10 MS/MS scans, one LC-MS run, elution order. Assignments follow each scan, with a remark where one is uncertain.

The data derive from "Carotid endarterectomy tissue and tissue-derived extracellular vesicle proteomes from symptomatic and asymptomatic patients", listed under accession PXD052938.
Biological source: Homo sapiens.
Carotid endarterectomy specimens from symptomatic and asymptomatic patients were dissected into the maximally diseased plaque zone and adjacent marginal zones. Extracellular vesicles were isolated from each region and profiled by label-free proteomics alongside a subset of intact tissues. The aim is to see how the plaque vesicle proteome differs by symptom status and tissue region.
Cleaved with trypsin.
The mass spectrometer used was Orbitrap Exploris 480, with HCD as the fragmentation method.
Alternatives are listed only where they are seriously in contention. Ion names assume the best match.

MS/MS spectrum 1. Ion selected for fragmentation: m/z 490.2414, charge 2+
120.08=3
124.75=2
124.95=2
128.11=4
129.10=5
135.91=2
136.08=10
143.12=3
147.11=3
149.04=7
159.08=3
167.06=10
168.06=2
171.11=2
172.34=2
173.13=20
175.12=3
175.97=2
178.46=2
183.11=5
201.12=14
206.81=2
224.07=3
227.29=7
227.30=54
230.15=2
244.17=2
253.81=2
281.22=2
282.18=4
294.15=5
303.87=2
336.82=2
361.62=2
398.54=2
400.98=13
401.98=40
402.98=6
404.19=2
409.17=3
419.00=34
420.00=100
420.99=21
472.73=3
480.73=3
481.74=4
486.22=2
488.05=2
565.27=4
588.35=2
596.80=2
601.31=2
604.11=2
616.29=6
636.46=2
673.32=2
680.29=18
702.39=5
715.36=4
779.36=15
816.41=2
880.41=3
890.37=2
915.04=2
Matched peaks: 147.11 (y1), 294.15 (y2), 409.17 (y3), 565.27 (y5), 680.29 (y6), 779.36 (y7), 880.41 (y8), 201.12 (b2), 129.10 (y1-H2O), 230.15 (y2-CH4SO), 616.29 (y6-CH4SO), 715.36 (y7-CH4SO), 816.41 (y8-CH4SO), 183.11 (b2-H2O), 282.18 (b3-H2O), 173.13 (a2)
Shortlist:
1) VTVN[Deamidated]GVDM[Oxidation]K - 99%

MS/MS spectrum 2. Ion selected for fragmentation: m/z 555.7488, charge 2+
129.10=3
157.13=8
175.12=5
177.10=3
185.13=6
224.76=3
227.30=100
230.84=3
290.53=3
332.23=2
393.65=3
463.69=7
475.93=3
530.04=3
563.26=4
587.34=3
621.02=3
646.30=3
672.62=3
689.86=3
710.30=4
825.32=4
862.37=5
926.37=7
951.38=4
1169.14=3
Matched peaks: 175.12 (y1), 563.26 (y4), 710.30 (y5), 825.32 (y6), 926.37 (y7), 463.69 (y7++), 185.13 (b2), 646.30 (y5-CH4SO), 862.37 (y7-CH4SO), 157.13 (a2)
Shortlist:
1) ALTDM[Oxidation]PQM[Dioxidation]R - 85%

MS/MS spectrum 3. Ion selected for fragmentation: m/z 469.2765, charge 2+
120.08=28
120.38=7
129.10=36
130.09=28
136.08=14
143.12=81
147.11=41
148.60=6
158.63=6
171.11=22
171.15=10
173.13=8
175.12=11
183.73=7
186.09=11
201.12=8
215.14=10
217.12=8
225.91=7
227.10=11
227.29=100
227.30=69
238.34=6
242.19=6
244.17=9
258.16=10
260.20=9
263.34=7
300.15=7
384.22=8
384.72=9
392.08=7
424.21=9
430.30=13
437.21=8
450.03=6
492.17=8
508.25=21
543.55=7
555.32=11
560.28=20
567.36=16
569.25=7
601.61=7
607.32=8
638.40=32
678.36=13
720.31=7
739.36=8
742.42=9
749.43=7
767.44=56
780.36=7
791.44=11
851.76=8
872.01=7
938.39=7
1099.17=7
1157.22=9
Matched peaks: 147.11 (y1), 260.20 (y2), 430.30 (y4), 567.36 (y5), 638.40 (y6), 767.44 (y7), 384.22 (y7++), 171.11 (b2), 300.15 (b3), 508.25 (b5), 607.32 (b6), 678.36 (b7), 791.44 (b8), 129.10 (y1-H2O), 130.09 (y1-NH3), 242.19 (y2-H2O), 749.43 (y7-H2O), 143.12 (a2), 437.21 (int(EAHV))
Shortlist:
1) GLEAHVALK - 99%

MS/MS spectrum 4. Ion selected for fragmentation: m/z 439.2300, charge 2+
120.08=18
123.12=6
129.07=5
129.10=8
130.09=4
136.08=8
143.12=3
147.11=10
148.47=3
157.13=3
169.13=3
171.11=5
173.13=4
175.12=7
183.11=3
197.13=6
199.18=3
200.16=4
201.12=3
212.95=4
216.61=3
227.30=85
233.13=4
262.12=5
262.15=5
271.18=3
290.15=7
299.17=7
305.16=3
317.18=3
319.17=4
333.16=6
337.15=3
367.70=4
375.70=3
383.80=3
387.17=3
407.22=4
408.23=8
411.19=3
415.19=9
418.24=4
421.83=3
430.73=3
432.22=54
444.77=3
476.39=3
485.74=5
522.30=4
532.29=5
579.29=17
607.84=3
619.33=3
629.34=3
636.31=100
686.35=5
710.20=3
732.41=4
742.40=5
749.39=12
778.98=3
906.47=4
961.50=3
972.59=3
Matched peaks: 175.12 (y1), 262.15 (y2), 319.17 (y3), 432.22 (y4), 216.61 (y4++), 579.29 (y5), 290.15 (y5++), 636.31 (y6), 749.39 (y7), 129.07 (b2), 299.17 (b4), 415.19 (y4-NH3), 271.18 (a4), 143.12 (int(IG-CO)), 171.11 (int(IG)), 120.08 (Imm-F)
Shortlist:
1) GAIGFP[Oxidation]GSR - 90%

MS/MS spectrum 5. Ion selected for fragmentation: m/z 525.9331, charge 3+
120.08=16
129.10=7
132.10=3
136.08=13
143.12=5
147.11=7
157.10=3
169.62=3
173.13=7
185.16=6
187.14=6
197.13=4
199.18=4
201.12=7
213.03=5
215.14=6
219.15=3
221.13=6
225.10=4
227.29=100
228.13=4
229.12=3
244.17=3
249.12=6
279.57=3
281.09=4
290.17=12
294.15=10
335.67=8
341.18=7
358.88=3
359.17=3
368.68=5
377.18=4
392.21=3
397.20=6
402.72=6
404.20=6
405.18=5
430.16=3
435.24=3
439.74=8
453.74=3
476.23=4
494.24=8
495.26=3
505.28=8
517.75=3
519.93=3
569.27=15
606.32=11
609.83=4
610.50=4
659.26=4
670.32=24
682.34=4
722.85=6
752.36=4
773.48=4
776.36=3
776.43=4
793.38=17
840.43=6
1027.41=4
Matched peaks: 147.11 (y1), 294.15 (y2), 569.27 (y4), 670.32 (y5), 335.67 (y5++), 392.21 (y6++), 840.43 (y7), 229.12 (b2), 494.24 (b4), 368.68 (b6++), 793.38 (b7), 397.20 (b7++), 453.74 (b8++), 129.10 (y1-H2O), 404.20 (y3-H2O), 405.18 (y3-NH3), 505.28 (y4-CH4SO), 606.32 (y5-CH4SO), 776.43 (y7-CH4SO), 722.85 (y12-H2O++), 476.23 (b4-H2O), 776.36 (b7-NH3), 495.26 (b9-H2O++), 201.12 (a2), 519.93 (precursor-H2O+++), 359.17 (int(TFQ-H2O)), 377.18 (int(TFQ)), 120.08 (Imm-F)
Shortlist:
1) LN[Deamidated]HQLEGLTFQM[Oxidation]K - 55%
2) LNHQ[Deamidated]LEGLTFQM[Oxidation]K - 40%
The fragments leave the site open.

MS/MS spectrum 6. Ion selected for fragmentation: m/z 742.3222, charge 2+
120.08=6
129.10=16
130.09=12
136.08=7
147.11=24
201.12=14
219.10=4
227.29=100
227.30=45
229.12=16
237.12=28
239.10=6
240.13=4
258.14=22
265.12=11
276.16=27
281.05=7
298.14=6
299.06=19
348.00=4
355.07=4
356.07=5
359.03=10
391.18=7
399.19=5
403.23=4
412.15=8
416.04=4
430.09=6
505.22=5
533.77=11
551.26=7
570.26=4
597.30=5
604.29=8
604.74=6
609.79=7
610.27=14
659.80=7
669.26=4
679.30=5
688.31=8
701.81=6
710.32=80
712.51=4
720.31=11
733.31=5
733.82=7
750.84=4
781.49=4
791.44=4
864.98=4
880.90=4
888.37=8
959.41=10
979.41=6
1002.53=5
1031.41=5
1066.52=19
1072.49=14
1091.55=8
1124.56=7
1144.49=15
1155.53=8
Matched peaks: 147.11 (y1), 276.16 (y2), 391.18 (y3), 505.22 (y4), 604.29 (y5), 888.37 (y7), 959.41 (y8), 1072.49 (y9), 610.27 (y10++), 265.12 (b2), 412.15 (b3), 979.41 (b8), 129.10 (y1-H2O), 130.09 (y1-NH3), 258.14 (y2-H2O), 1155.53 (y10-CH4SO), 1144.49 (b10-CH4SO), 237.12 (a2), 710.32 (precursor-CH4SO++), 733.31 (precursor-H2O++), 733.82 (precursor-NH3++), 120.08 (Imm-F), 136.08 (Imm-Y)
Shortlist:
1) TYM[Oxidation]LAFDVNDEK + a sodium ion in place of a proton (+21.982 Da) (site open) - 90%

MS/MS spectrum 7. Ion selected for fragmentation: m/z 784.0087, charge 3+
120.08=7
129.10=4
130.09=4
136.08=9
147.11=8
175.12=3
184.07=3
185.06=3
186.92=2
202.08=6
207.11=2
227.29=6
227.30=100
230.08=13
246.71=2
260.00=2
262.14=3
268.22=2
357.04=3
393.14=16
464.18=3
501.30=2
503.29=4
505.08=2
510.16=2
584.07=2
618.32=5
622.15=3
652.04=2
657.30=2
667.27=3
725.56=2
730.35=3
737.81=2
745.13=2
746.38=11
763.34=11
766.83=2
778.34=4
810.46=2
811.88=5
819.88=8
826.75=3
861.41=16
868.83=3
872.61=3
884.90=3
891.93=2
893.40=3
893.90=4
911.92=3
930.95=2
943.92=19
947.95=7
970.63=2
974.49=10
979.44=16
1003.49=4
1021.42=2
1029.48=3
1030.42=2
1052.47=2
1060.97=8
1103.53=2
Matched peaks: 175.12 (y1), 503.29 (y4), 618.32 (y5), 746.38 (y6), 861.41 (y7), 974.49 (y8), 657.30 (y11++), 763.34 (y13++), 819.88 (y14++), 893.40 (y15++), 943.92 (y16++), 979.44 (y17++), 1060.97 (y18++), 230.08 (b2), 393.14 (b3), 464.18 (b4), 911.92 (y16-CH4SO++), 202.08 (a2), 778.34 (precursor-NH3+++), 136.08 (Imm-Y), 893.90 (y15++ iso1)
Shortlist:
1) NDYATM[Oxidation]LPDSTEIDQDTINR with a sodium ion in place of a proton (+21.982 Da) (unlocalised) - 90%

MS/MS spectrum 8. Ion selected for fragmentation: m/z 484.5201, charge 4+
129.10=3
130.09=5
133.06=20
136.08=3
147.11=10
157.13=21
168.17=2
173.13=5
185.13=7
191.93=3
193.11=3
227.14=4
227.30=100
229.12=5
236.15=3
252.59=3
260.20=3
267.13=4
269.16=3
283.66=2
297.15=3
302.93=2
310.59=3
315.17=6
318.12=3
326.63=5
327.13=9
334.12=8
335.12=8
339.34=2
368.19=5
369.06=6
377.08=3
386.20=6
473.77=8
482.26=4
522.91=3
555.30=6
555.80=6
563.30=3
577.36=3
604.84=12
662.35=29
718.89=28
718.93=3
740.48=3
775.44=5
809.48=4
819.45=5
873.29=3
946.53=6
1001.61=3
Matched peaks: 147.11 (y1), 260.20 (y2), 809.48 (y6), 946.53 (y7), 473.77 (y7++), 555.30 (y8++), 604.84 (y9++), 662.35 (y10++), 718.89 (y11++), 775.44 (y12++), 185.13 (b2), 386.20 (b4), 129.10 (y1-H2O), 130.09 (y1-NH3), 368.19 (b4-H2O), 482.26 (b5-NH3), 157.13 (a2), 297.15 (int(LNS-H2O)), 315.17 (int(LNS)), 136.08 (Imm-Y), 555.80 (y8++ iso1)
Shortlist:
1) ALNSIIDVYHK[Carboxymethyl]YSLIK - 70%

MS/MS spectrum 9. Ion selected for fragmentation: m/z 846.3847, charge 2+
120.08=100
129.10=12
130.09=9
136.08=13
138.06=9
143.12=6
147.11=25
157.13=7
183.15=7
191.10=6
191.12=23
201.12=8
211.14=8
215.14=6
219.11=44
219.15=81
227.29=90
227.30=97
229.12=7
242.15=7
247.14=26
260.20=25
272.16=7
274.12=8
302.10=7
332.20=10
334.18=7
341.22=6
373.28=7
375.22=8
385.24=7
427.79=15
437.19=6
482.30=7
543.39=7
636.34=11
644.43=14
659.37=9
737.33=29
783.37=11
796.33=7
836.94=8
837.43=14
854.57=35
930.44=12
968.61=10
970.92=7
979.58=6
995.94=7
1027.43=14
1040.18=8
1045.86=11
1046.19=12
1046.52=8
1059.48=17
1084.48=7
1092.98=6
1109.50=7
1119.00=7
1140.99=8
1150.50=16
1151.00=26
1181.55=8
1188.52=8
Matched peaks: 147.11 (y1), 260.20 (y2), 375.22 (y3), 636.34 (y5), 783.37 (y6), 930.44 (y7), 1059.48 (y8), 1188.52 (y9), 737.33 (y12++), 219.11 (b2), 332.20 (b3), 129.10 (y1-H2O), 130.09 (y1-NH3), 1181.55 (y10-CH4SO), 191.12 (a2), 302.10 (int(N[Deamidated]GE)), 120.08 (Imm-F)
Shortlist:
1) FALN[Deamidated]GEEFM[Oxidation]NFDLK - 98%

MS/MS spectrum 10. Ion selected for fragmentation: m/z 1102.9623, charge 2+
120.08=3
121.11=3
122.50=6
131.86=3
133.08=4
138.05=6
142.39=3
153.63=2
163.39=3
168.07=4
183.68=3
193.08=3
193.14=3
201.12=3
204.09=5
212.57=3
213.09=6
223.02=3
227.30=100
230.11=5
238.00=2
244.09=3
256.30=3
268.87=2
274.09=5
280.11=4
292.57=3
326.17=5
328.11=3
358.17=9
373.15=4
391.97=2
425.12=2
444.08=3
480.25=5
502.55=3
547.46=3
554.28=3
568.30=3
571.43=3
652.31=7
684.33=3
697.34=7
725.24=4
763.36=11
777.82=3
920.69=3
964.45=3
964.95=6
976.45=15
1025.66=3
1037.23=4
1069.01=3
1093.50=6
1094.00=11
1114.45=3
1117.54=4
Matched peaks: 193.08 (y2), 280.11 (y3), 976.45 (y9), 230.11 (b2), 358.17 (b3), 652.31 (b5), 1114.45 (b9), 213.09 (b2-NH3), 120.08 (Imm-F)
Shortlist:
1) TQQFFDEM[Oxidation]ADPDLLEESSS - 90%